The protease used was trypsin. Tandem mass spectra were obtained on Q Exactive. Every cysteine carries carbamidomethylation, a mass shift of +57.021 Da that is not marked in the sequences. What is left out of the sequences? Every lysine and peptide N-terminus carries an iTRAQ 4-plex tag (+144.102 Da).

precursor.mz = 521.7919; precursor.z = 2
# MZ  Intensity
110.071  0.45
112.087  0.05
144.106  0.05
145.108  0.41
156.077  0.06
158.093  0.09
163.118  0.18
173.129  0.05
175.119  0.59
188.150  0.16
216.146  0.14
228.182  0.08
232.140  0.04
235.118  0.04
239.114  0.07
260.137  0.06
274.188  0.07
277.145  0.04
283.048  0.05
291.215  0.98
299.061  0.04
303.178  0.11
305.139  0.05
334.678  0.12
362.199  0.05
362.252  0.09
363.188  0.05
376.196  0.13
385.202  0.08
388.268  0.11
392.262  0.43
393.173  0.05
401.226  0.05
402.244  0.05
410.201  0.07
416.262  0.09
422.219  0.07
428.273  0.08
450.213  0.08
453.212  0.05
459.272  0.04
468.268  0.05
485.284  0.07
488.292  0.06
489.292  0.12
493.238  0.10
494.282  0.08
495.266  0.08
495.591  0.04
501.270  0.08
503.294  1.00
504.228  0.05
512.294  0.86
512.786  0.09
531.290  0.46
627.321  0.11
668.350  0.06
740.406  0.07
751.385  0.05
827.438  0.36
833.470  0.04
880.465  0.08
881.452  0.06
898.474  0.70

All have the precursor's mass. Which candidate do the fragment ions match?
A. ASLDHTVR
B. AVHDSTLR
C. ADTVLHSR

ASLDHTVR, candidate A.

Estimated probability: 99%
Interpreted peaks:
a4+	503.294
y4+	512.294
y1+	175.119
b4+	531.290
imm H	110.071
tag ion	145.108
y7+	827.438
a1+	188.150
b1+	216.146
b6-H2O++	376.196
b5++	334.678
a3+	388.268
y5+	627.321
b2+	303.178
b3+	416.262
y1-NH3+	158.093
precursor-H2O++	512.786
b6++	385.202
y4-NH3+	495.266
y4-H2O+	494.282
y2+	274.188
internal-HT	239.114
y6+	740.406
b5+	668.350
internal-SLDH	453.212
b6-H2O+	751.385
imm R-NH3	112.087